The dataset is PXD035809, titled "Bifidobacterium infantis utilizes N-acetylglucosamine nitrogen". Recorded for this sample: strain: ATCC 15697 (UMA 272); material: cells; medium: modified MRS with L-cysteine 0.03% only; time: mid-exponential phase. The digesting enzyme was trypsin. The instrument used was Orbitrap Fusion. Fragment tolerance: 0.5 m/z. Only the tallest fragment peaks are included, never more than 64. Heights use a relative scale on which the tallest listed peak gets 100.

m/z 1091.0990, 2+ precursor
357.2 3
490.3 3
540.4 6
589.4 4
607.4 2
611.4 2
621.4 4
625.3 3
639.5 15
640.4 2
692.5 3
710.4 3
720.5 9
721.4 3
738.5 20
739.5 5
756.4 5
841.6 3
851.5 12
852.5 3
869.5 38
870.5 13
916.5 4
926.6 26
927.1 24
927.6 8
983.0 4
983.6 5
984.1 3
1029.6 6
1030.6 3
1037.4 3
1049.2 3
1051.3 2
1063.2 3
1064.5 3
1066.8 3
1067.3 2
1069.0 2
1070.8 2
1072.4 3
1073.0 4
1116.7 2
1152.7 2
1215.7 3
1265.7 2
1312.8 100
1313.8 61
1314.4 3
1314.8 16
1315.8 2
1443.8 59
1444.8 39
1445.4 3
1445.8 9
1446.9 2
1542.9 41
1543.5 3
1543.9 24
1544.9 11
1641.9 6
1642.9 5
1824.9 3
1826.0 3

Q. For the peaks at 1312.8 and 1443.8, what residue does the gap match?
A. Here the gap is 131.0, a match for methionine (M) with its residue mass of 131.0.

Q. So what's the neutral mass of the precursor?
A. From (m/z − 1.00728) × 2 we get 2180.183 Da.

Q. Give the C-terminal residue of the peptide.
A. Lysine, symbol K.

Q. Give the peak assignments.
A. y3 at 357.2; y8 at 916.5; y9 at 1029.6; y11 at 1215.7; y12 at 1312.8; y13 at 1443.8; y14 at 1542.9; y15 at 1641.9; y17^2+ at 926.6; y18^2+ at 983.0; b5 at 540.4; b6 at 639.5; b7 at 738.5; b8 at 869.5; b11 at 1152.7; b12 at 1265.7; b17 at 1824.9; b6-18 at 621.4; b7-18 at 720.5; b8-18 at 851.5; a6 at 611.4; a7 at 710.4; a8 at 841.6; b6 isotope at 640.4; b7-18 isotope at 721.4; b7 isotope at 739.5; b8 isotope at 870.5; y9 isotope at 1030.6; y12 isotope at 1313.8; y13 isotope at 1444.8; y15 isotope at 1642.9; b17 isotope at 1826.0

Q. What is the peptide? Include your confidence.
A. TDLPLVVMPSVLDAMIEPIK (0.99)

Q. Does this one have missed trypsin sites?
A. None present.

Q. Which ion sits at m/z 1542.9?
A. Assignment for m/z 1542.9: y14, i.e. the last 14 residues (VMPSVLDAMIEPIK), charge 1+.